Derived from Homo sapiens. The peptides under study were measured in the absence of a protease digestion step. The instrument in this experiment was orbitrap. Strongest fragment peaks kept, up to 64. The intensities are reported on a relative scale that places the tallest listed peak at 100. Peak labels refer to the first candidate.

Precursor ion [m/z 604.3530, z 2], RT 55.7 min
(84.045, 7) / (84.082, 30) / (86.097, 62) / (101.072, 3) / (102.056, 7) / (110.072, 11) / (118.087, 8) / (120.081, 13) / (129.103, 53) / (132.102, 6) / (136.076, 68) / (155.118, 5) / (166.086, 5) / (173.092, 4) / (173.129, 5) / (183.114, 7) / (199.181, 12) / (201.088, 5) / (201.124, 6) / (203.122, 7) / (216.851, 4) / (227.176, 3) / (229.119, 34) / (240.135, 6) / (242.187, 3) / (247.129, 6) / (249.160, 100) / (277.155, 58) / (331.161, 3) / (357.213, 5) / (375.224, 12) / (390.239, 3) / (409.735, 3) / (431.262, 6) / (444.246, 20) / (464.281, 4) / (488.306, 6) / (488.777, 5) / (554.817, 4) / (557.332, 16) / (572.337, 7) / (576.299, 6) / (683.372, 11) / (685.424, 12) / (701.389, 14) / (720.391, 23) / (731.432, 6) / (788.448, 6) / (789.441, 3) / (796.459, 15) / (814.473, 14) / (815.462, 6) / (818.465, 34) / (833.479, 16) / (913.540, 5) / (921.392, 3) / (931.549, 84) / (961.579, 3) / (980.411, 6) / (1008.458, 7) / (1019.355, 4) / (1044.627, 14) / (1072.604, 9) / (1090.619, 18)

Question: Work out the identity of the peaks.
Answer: {"y1": 118.087, "y2": 247.129, "y3": 375.224, "y4": 488.306, "y6": 731.432, "y7": 818.465, "y7(2+)": 409.735, "y8": 931.549, "y9": 1044.627, "b2": 277.155, "b3": 390.239, "b6": 720.391, "b7": 833.479, "b8": 961.579, "b9": 1090.619, "y2-18": 229.119, "y3-18": 357.213, "y8-18": 913.540, "b7-18": 815.462, "b9-18": 1072.604, "a2": 249.160, "int(LS-28)": 173.129, "int(LS-18)": 183.114, "int(LL-28)": 199.181, "int(LS)": 201.124, "int(LL)": 227.176, "int(IK)": 242.187, "int(SKD)": 331.161, "int(LSKD)": 444.246, "Imm-E-18": 84.045, "Imm-K-17": 84.082, "Imm-L/I": 86.097, "Imm-E": 102.056, "Imm-Y": 136.076}

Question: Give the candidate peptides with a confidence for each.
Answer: YLLSKDIKEV
Match confidence: confident
Not ruled out: -

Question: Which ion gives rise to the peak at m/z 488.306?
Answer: The signal at m/z 488.306 corresponds to y4, namely the last 4 residues (IKEV), charge 1+.

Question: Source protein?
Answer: Synemin (SYNM, O15061), residues 706 to 715.

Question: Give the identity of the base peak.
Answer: The ion observed at m/z 249.160 is a2. It represents the first 2 residues (YL), charge 1+, minus CO.